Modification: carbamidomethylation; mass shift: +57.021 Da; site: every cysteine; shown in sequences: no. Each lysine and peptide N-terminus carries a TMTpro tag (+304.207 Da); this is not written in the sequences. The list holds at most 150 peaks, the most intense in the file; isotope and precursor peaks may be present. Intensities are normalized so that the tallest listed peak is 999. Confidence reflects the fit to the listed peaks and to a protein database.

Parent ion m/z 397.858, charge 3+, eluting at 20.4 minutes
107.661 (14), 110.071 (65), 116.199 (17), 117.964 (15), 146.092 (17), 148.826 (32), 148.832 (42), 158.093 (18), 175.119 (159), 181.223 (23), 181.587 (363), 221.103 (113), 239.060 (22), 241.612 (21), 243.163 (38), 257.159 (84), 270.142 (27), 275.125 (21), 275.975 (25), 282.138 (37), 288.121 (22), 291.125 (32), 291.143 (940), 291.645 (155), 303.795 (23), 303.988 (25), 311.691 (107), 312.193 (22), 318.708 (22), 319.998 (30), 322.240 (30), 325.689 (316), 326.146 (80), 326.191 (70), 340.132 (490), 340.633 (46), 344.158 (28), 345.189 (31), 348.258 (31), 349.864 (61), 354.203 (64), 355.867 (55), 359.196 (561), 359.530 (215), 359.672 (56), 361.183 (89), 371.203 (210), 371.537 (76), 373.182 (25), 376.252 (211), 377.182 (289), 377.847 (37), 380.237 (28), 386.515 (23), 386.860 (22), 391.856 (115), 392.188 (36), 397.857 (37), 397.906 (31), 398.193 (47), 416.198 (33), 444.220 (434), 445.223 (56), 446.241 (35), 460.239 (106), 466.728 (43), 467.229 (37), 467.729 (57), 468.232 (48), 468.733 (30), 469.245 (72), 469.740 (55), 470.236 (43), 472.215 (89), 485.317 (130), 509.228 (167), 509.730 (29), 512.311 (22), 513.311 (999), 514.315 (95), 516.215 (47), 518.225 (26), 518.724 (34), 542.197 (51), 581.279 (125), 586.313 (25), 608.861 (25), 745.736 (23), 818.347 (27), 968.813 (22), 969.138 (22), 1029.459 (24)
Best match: AHHT[Phospho]GER
Certainty: 0.98
Mods: phosphorylation on T4; Chemical formula: C40[13C]7H76N15[15N]2O17P; Monoisotopic mass: 1190.5518 Da; Bond coverage: 5 of 6; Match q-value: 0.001; From protein: Uncharacterized protein (PF3D7_1353100, Q8IDG9); Taxon: Plasmodium falciparum; Stretches of unproven order: G5-E6
Ions assigned: 110.071 [imm H], 158.093 [y1-NH3], 175.119 [y1], 257.159 [b2²⁺], 275.125 [internal HH], 291.143 [y5-H3PO4²⁺], 291.645 [y5-H3PO4²⁺ isotope], 325.689 [b3²⁺], 326.191 [b3²⁺ isotope], 340.132 [y5²⁺], 340.633 [y5²⁺ isotope], 344.158 [y3-NH3], 348.258 [a1], 359.672 [y6-H3PO4²⁺], 361.183 [y3], 376.252 [b1], 391.856 [precursor-H2O³⁺], 392.188 [precursor-H2O³⁺ isotope], 397.857 [precursor³⁺], 398.193 [precursor³⁺ isotope], 416.198 [b4²⁺], 444.220 [y4-H3PO4], 445.223 [y4-H3PO4 isotope], 460.239 [b6-H3PO4²⁺], 485.317 [a2], 509.228 [b6²⁺], 509.730 [b6²⁺ isotope], 513.311 [b2], 514.315 [b2 isotope], 542.197 [y4], 581.279 [y5-H3PO4]

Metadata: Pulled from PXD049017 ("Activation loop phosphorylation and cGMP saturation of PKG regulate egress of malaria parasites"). The sample analysed here came from Plasmodium falciparum 3D7. Sample conditions: strain: 3D7; material: schizonts; treatment: compound 2 for 2 h then washout for 15 min; extract: phosphopeptides (SMOAC TiO2 and Fe-NTA), high pH reversed-phase fraction; tmt mix: PKG-GFP control, pkg T695A and pkg T695E lines (rapamycin treated), 3 biological x 2 technical replicates; fraction: 4. The digesting enzyme was trypsin. Tandem mass spectra were obtained on Orbitrap Eclipse by means of CID fragmentation.